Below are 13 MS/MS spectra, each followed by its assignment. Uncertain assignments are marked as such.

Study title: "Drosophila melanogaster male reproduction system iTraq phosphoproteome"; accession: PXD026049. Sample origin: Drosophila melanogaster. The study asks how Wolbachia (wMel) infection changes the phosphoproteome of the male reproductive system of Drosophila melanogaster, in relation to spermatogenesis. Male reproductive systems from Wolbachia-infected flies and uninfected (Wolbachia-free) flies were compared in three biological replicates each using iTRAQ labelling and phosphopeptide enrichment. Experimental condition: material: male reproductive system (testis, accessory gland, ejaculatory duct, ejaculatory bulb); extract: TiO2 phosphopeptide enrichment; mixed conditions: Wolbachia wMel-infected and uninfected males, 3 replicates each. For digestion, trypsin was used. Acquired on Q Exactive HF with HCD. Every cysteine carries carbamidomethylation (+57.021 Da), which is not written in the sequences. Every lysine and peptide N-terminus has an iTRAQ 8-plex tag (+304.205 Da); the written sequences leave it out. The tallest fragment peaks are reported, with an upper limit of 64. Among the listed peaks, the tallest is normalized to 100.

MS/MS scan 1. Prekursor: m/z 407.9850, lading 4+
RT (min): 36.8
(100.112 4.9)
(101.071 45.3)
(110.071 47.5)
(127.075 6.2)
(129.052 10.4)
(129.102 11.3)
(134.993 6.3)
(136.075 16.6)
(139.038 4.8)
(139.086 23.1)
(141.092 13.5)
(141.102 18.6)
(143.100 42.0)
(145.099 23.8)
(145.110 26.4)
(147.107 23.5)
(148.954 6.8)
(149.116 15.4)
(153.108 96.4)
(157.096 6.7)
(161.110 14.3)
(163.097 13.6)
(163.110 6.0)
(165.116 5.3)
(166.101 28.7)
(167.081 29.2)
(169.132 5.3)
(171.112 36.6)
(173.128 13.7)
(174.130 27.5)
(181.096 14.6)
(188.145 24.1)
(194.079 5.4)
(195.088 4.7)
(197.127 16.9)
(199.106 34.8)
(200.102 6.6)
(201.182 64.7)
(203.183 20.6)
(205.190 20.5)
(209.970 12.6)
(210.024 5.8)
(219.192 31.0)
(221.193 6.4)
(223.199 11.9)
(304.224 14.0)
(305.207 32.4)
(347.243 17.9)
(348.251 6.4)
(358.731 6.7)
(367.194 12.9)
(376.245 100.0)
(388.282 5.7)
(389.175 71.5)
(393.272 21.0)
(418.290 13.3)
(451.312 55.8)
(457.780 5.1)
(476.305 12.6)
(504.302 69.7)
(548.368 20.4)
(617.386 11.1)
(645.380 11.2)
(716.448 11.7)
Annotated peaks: 451.312 = y1, 548.368 = y2, 376.245 = b1, 504.302 = b2, 617.386 = b3, 716.448 = y4-H3PO4, 358.731 = y4-H3PO4 2+, 457.780 = y6-H3PO4 2+, 348.251 = a1, 476.305 = a2, 101.071 = immonium Q, 305.207 = cleaved tag
Match: AQLPTVS[+79.9663]PK
Match confidence: 90%
Alternative assignments: AQLPT[+79.9663]VSPK - 5%
The doubt is over which residue is modified.
Organism: Drosophila melanogaster; Order not fixed by the main ion series: P4-S7

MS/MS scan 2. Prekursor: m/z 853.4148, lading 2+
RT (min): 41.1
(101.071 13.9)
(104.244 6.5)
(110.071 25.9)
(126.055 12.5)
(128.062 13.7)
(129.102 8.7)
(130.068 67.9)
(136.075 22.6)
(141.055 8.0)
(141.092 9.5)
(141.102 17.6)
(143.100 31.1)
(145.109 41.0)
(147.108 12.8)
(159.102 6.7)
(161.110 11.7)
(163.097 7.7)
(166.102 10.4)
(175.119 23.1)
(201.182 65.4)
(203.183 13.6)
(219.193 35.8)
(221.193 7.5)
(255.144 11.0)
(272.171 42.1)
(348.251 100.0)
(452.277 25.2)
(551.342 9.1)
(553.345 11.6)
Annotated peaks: 175.119 = y1, 272.171 = y2, 553.345 = y5, 452.277 = b1, 551.342 = b2, 255.144 = y2-NH3
Match: FVSSM[+15.9949]NS[+79.9663]PLAPR
Match confidence: 40%
Alternative assignments: FVS[+79.9663]SM[+15.9949]NSPLAPR - 25%; FVSS[+79.9663]M[+15.9949]NSPLAPR - 25%
The doubt is over which residue is modified.
Organism: Drosophila melanogaster

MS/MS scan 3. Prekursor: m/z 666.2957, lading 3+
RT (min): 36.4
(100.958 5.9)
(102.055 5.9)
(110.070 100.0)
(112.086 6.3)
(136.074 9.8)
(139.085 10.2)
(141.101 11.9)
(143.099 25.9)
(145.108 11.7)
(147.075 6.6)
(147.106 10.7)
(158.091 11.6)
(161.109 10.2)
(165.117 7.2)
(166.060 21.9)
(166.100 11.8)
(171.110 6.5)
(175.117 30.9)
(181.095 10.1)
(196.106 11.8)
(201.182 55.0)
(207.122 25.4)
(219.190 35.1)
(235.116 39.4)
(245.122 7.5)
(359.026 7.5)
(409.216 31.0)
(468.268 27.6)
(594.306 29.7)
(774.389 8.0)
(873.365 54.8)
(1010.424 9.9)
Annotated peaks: 175.117 = y1, 409.216 = y3, 873.365 = y7, 1010.424 = y8, 468.268 = b1, 158.091 = y1-NH3, 245.122 = y2-NH3, 196.106 = y3-H2O 2+, 207.122 = internal PH-CO, 235.116 = internal PH, 102.055 = immonium E, 110.070 = immonium H, 112.086 = immonium R-NH3, 136.074 = immonium Y
Match: YGS[+79.9663]PTPHGYEDFSR
Match confidence: 70%
Alternative assignments: YGSPT[+79.9663]PHGYEDFSR - 20%
The doubt is over which residue is modified.
Organism: Drosophila melanogaster

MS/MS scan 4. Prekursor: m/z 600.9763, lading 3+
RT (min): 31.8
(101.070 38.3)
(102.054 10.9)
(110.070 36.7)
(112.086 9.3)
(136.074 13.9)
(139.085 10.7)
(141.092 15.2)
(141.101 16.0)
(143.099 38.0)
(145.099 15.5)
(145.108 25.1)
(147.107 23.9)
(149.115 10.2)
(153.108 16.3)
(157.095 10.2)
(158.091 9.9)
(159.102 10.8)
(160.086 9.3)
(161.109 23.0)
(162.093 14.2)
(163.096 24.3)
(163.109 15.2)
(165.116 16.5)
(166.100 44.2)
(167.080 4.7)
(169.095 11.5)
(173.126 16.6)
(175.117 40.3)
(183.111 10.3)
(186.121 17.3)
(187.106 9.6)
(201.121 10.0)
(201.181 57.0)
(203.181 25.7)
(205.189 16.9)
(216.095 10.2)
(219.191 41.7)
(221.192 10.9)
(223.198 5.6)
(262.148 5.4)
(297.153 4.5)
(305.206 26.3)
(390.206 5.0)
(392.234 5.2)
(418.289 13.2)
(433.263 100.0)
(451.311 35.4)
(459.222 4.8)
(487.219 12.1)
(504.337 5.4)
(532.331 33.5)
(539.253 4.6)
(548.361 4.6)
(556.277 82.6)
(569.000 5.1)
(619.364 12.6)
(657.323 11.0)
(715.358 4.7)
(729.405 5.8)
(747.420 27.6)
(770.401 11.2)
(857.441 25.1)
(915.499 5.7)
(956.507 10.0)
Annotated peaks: 175.117 = y1, 262.148 = y2, 390.206 = y3, 433.263 = b1, 532.331 = b2, 619.364 = b3, 747.420 = b4, 158.091 = y1-NH3, 459.222 = y4-H3PO4, 556.277 = y5-H3PO4, 657.323 = y6-H3PO4, 770.401 = y7-H3PO4, 857.441 = y8-H3PO4, 956.507 = y9-H3PO4, 729.405 = b4-H2O, 915.499 = b6-H2O, 504.337 = a2, 101.070 = immonium Q, 112.086 = immonium R-NH3
Match: QVSQVSLTPS[+79.9663]QSR
Match confidence: 95%
Order not fixed by the main ion series: V5-S10

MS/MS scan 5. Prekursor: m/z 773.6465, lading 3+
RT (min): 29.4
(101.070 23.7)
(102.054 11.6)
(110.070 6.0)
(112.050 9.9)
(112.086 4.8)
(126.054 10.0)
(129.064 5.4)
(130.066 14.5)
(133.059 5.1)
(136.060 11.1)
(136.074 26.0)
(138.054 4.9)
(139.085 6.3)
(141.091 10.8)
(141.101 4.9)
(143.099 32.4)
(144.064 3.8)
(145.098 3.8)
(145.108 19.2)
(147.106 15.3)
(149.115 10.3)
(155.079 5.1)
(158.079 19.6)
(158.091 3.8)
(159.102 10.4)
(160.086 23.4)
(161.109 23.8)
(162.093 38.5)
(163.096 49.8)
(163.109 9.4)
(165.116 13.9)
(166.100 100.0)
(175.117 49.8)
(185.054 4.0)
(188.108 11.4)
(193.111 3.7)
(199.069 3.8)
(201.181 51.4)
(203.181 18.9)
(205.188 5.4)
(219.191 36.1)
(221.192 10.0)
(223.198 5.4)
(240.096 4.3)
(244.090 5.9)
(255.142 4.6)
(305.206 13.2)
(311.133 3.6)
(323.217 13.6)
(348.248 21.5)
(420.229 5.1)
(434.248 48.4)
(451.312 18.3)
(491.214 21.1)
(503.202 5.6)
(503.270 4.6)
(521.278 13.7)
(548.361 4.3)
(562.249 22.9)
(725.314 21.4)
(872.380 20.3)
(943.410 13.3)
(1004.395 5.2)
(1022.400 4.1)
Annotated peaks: 175.117 = y1, 491.214 = y5, 562.249 = y6, 725.314 = y7, 872.380 = y8, 943.410 = y9, 434.248 = b1, 521.278 = b2, 158.091 = y1-NH3, 503.270 = b2-H2O, 1022.400 = b7-H3PO4, 101.070 = immonium Q, 102.054 = immonium E, 112.086 = immonium R-NH3, 136.074 = immonium Y, 305.206 = cleaved tag
Match: ESSS[+79.9663]DDDQQAFYAGGSDR
Match confidence: 50%
Alternative assignments: ESS[+79.9663]SDDDQQAFYAGGSDR - 35%
The doubt is over which residue is modified.
Organism: Drosophila melanogaster

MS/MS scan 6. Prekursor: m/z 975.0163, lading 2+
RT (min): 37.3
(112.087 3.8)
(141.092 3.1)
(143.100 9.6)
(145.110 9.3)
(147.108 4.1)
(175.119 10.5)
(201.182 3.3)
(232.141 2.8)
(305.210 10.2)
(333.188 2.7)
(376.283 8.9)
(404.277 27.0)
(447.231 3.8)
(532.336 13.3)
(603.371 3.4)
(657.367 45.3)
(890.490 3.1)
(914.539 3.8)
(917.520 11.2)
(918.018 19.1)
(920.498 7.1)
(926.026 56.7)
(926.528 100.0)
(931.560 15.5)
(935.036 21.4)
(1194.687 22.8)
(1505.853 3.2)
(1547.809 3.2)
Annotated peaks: 175.119 = y1, 232.141 = y2, 333.188 = y3, 447.231 = y4, 657.367 = y6, 404.277 = b1, 532.336 = b2, 603.371 = b3, 931.560 = b6, 920.498 = y9-H3PO4, 914.539 = b6-NH3, 1194.687 = b9-H3PO4, 376.283 = a1, 926.026 = p-H3PO4 2+, 112.087 = immonium R-NH3, 305.210 = cleaved tag, 926.528 = p-H3PO4 2+ isotope
Match: VQATARPPS[+79.9663]PLNTGR
Match confidence: 99%
Order not fixed by the main ion series: T4-R6, P7-S9, P10-L11

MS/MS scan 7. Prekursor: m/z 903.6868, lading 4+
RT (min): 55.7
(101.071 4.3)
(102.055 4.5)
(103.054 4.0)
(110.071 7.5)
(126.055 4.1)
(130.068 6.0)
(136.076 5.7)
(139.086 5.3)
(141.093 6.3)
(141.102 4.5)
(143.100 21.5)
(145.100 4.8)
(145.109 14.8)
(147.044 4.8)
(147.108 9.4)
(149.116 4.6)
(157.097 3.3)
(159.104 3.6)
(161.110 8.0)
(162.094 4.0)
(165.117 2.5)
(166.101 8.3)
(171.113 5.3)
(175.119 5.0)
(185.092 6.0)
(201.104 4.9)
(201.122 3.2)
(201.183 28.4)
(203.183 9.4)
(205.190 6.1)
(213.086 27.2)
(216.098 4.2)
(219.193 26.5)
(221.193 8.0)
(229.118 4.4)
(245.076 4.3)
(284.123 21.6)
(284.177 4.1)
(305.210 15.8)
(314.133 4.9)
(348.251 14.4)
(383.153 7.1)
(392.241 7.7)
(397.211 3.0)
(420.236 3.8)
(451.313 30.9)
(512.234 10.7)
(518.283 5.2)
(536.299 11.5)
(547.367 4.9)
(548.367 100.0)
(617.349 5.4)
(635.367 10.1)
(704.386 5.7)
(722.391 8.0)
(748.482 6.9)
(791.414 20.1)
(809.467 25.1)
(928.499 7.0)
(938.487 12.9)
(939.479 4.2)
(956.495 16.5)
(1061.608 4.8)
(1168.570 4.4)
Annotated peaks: 451.313 = y1, 548.367 = y2, 748.482 = y4, 1061.608 = y7, 392.241 = b1, 536.299 = b3, 635.367 = b4, 722.391 = b5, 956.495 = b7, 1168.570 = b9, 518.283 = b3-H2O, 617.349 = b4-H2O, 704.386 = b5-H2O, 791.414 = b6-H2O, 938.487 = b7-H2O, 928.499 = a7, 284.123 = internal PDA, 314.133 = internal PTD, 512.234 = internal PDALD, 102.055 = immonium E, 305.210 = cleaved tag
Match: SGSVSSFPDALDENNTSSGLNS[+79.9663]PTDSLPK
Match confidence: 55%
Alternative assignments: SGSVSSFPDALDENNTS[+79.9663]SGLNSPTDSLPK - 15%; SGSVSSFPDALDENNTSS[+79.9663]GLNSPTDSLPK - 10%; SGSVSSFPDALDENNT[+79.9663]SSGLNSPTDSLPK - 10%
The doubt is over which residue is modified.

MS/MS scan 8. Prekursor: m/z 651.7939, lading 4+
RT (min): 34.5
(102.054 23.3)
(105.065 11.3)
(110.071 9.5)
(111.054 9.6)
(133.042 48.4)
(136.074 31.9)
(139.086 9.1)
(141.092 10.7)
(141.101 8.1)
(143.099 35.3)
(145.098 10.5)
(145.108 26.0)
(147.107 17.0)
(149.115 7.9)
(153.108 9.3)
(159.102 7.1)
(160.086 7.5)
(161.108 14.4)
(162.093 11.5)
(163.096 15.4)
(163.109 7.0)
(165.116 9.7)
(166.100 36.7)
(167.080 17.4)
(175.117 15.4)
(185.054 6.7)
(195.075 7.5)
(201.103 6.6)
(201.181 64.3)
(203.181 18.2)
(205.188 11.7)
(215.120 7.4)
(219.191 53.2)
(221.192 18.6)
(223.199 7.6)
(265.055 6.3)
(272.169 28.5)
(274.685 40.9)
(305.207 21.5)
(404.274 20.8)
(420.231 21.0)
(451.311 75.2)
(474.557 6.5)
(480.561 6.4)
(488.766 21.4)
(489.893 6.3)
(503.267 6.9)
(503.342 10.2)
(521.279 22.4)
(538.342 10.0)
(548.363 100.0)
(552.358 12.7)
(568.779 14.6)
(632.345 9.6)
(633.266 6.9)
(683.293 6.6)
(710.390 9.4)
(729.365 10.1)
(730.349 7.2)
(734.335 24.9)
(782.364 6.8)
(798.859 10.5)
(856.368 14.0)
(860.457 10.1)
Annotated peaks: 451.311 = y1, 548.363 = y2, 274.685 = y2 2+, 488.766 = b6 2+, 568.779 = b7 2+, 734.335 = b10-H3PO4 2+, 798.859 = b11-H3PO4 2+, 856.368 = b12-H3PO4 2+, 102.054 = immonium E, 133.042 = immonium C(cam), 305.207 = cleaved tag
Match: TGLREDCFS[+79.9663]DEDSCPK
Match confidence: 90%
Order not fixed by the main ion series: T1-D6, F8-C14

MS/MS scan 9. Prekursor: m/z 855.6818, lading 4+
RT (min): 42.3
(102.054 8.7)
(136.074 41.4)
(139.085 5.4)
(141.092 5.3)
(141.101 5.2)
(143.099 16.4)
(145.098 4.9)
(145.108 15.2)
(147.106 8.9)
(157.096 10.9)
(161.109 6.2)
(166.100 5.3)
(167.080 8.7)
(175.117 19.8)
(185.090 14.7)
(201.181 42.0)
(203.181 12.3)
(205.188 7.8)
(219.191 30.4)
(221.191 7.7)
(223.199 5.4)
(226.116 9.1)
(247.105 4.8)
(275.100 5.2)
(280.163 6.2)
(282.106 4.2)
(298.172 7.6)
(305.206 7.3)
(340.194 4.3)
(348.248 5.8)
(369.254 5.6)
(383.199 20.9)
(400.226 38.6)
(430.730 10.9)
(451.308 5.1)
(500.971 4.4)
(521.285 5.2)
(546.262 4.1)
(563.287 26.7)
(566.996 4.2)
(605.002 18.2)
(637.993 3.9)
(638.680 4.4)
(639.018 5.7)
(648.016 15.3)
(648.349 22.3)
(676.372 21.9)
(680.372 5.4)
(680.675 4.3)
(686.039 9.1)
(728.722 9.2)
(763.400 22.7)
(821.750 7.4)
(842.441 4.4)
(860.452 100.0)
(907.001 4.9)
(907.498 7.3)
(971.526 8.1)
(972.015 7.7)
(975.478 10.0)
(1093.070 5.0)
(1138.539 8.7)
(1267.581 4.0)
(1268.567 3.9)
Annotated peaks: 175.117 = y1, 400.226 = y3, 563.287 = y4, 676.372 = y5, 763.400 = y6, 860.452 = y7, 430.730 = y7 2+, 975.478 = y8, 1138.539 = y9, 1267.581 = y10, 369.254 = b1 2+, 680.675 = b9 3+, 383.199 = y3-NH3, 546.262 = y4-NH3, 842.441 = y7-H2O, 907.001 = b8-H3PO4 2+, 971.526 = b9-H3PO4 2+, 157.096 = internal PS-CO, 167.080 = internal PS-H2O, 185.090 = internal PS, 226.116 = internal PQ, 280.163 = internal PSL-H2O, 298.172 = internal PSL, 102.054 = immonium E, 136.074 = immonium Y, 305.206 = cleaved tag, 907.498 = b8-H3PO4 2+ isotope
Match: KKES[+79.9663]NSEDELEYDPSLYPQR
Match confidence: 50%
Alternative assignments: KKESNS[+79.9663]EDELEYDPSLYPQR - 50%
The doubt is over which residue is modified.

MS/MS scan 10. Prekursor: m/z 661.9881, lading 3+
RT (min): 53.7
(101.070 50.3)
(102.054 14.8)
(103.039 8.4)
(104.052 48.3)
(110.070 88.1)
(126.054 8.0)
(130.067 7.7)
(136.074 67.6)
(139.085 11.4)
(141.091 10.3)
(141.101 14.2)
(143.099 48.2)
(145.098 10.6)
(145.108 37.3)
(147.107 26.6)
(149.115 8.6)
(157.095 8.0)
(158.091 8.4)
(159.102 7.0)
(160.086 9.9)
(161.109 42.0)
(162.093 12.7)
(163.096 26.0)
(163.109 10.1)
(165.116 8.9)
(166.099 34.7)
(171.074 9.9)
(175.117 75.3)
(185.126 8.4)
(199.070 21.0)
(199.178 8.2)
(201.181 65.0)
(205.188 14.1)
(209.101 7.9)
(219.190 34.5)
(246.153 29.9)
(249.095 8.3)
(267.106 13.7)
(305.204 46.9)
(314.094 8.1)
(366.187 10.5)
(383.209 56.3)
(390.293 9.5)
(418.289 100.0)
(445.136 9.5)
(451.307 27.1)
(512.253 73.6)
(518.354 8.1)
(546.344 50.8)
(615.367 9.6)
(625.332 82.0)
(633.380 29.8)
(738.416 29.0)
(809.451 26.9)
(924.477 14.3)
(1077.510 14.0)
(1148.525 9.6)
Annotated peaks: 175.117 = y1, 246.153 = y2, 383.209 = y3, 512.253 = y4, 625.332 = y5, 738.416 = y6, 809.451 = y7, 924.477 = y8, 418.289 = b1, 546.344 = b2, 633.380 = b3, 158.091 = y1-NH3, 366.187 = y3-NH3, 615.367 = b3-H2O, 1077.510 = b7-H3PO4, 390.293 = a1, 518.354 = a2, 185.126 = internal AL, 209.101 = internal HA, 249.095 = internal EH-H2O, 267.106 = internal EH, 101.070 = immonium Q, 102.054 = immonium E, 104.052 = immonium M, 110.070 = immonium H
Match: LQSMS[+79.9663]EDALLEHAR
Match confidence: 95%
Organism: Drosophila melanogaster; Order not fixed by the main ion series: M4-E6

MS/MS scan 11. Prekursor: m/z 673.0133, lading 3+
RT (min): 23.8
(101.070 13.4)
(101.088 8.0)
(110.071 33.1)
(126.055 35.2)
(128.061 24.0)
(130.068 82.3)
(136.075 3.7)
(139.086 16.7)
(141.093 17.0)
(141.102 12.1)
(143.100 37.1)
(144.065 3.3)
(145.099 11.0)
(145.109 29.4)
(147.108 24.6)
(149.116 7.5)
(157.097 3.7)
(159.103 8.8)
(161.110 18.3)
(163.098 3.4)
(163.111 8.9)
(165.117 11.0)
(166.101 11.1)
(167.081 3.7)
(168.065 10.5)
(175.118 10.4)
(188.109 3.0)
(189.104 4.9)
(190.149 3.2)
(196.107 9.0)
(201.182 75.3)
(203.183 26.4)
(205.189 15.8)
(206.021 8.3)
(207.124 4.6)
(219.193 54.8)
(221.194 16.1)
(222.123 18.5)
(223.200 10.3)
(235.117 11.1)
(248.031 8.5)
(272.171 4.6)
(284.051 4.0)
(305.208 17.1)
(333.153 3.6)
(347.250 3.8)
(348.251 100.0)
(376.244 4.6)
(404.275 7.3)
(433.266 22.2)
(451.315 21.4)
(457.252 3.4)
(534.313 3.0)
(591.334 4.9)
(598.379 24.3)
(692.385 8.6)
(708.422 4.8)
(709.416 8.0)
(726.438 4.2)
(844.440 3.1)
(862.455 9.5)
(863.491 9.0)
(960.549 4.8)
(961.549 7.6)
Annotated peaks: 451.315 = y1, 598.379 = y2, 726.438 = y3, 863.491 = y4, 960.549 = y5, 433.266 = b1, 534.313 = b2, 591.334 = b3, 692.385 = b4, 708.422 = y3-H2O, 709.416 = y3-NH3, 862.455 = b6-H3PO4, 101.070 = immonium Q, 110.071 = immonium H, 305.208 = cleaved tag
Match: QTGTTS[+79.9663]PPHQFK
Match confidence: 60%
Alternative assignments: QTGTT[+79.9663]SPPHQFK - 40%
The doubt is over which residue is modified.
Organism: Drosophila melanogaster

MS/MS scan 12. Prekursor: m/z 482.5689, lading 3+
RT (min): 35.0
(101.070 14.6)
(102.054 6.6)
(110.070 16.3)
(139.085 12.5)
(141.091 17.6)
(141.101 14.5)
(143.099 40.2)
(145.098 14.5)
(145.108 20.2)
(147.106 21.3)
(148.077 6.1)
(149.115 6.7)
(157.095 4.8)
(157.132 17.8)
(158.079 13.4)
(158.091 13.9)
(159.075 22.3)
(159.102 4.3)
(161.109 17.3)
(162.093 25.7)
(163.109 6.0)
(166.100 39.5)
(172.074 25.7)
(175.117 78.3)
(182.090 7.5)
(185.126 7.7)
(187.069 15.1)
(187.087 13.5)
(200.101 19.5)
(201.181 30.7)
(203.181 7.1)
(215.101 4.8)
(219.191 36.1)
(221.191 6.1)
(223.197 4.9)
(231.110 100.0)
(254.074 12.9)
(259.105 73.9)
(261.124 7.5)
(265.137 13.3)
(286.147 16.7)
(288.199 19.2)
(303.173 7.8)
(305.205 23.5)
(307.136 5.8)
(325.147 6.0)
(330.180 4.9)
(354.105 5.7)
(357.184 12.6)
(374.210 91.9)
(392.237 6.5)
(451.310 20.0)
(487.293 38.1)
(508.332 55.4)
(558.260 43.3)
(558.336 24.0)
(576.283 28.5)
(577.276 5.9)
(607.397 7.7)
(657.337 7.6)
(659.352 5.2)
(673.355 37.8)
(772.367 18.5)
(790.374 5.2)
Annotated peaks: 175.117 = y1, 303.173 = y2, 374.210 = y3, 487.293 = y4, 673.355 = y6, 392.237 = b1, 158.091 = y1-NH3, 286.147 = y2-NH3, 357.184 = y3-NH3, 576.283 = b3-H3PO4, 790.374 = b5-H3PO4, 101.070 = immonium Q
Match: SS[+79.9663]DVDALAQR
Match confidence: 95%
Organism: Drosophila melanogaster; Order not fixed by the main ion series: S2-V4, D5-A6

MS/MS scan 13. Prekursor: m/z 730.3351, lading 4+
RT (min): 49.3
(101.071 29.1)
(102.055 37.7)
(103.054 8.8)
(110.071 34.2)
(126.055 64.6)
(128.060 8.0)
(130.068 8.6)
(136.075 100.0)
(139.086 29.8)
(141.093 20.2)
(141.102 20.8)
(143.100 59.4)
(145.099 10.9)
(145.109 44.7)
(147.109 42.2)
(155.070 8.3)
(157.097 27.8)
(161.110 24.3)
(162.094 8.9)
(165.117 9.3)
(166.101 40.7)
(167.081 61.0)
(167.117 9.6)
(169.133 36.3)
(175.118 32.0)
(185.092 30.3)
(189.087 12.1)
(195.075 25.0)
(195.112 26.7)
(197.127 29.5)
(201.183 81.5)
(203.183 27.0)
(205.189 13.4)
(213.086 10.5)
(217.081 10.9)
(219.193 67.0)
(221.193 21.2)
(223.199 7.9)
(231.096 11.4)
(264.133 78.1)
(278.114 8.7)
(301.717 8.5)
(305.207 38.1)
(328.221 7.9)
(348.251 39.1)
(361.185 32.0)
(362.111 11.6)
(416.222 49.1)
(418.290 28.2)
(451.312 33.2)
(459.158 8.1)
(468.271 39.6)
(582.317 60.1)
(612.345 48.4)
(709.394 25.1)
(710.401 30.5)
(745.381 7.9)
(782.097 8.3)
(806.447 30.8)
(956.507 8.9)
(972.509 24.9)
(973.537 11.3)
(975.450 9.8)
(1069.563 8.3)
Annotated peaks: 175.118 = y1, 416.222 = y4, 612.345 = y6, 709.394 = y7, 806.447 = y8, 468.271 = b1, 582.317 = b2, 745.381 = b3, 1069.563 = y11-H3PO4, 362.111 = internal PPS[+79.9663], 459.158 = internal PPPS[+79.9663], 102.055 = immonium E, 136.075 = immonium Y
Match: YNYNDTETDFSPPPS[+79.9663]PPPVPSGR
Match confidence: 70%
Alternative assignments: YNY[+79.9663]NDTETDFSPPPSPPPVPSGR - 10%; YNYNDTETDFS[+79.9663]PPPSPPPVPSGR - 5%; something unlisted - 15%
The doubt is over which residue is modified.
Organism: Drosophila melanogaster